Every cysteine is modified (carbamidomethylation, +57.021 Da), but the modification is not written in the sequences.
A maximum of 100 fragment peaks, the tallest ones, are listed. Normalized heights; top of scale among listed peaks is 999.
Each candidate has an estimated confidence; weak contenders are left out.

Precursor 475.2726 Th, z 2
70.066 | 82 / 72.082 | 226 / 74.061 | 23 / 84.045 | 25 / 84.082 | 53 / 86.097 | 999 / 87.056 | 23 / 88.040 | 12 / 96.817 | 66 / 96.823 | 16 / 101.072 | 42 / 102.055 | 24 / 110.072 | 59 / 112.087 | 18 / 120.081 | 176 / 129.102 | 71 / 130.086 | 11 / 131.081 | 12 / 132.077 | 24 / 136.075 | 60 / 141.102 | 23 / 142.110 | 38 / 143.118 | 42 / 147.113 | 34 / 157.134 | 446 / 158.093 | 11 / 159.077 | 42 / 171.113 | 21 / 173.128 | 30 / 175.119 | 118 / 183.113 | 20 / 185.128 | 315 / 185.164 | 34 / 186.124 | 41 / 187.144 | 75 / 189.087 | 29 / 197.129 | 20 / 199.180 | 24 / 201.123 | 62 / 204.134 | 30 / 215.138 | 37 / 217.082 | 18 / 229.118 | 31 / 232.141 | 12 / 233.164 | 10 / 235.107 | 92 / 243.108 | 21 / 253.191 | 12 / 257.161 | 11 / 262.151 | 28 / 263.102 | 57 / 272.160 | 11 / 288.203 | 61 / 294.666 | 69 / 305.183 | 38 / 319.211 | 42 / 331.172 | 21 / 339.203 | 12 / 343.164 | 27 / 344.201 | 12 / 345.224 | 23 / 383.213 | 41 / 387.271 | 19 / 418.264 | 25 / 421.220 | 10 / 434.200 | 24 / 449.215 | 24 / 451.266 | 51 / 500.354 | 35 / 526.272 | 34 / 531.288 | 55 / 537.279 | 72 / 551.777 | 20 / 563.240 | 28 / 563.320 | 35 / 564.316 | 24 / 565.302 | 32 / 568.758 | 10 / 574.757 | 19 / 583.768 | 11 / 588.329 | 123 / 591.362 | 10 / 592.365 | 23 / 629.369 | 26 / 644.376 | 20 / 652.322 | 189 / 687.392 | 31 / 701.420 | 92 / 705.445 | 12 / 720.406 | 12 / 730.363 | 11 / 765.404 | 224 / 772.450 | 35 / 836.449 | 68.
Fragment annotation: 147.113 = y(1) +K; 204.134 = y(2) +G; 305.183 = y(3) +T; 418.264 = y(4) +L; 565.302 = y(5) +M[Oxidation]; 652.322 = y(6) +S; 765.404 = y(7) +L; 383.213 = y(7)^2+; 836.449 = y(8) +A; 185.128 = b(2) +LA; 129.102 = y(1)-H2O; 130.086 = y(1)-NH3; 186.124 = y(2)-H2O; 201.123 = y(4)-NH3^2+; 701.420 = y(7)-CH4SO; 772.450 = y(8)-CH4SO; 157.134 = a(2); 131.081 = TG-CO internal; 159.077 = TG internal; 187.144 = LT-CO internal; 197.129 = LT-H2O internal; 215.138 = LT internal; 272.160 = ALS internal; 74.061 = imm T; 84.082 = imm K-NH3; 86.097 = imm L/I
Potential peptides:
1. LALSM[Oxidation]LTGK: 0.99
Modified residues: oxidation on M5
Mass error: -0.8 ppm
Share of listed intensity explained: 54%
Bonds covered: 8 of 8
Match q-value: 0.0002
Observed mass: 948.531 Da

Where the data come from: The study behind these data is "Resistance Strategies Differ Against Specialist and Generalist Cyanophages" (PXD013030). Recorded for this sample: organism: Synechococcus; treatment: uninfected. Protein cleavage by trypsin. Acquisition details: instrument Q Exactive, fragmentation HCD.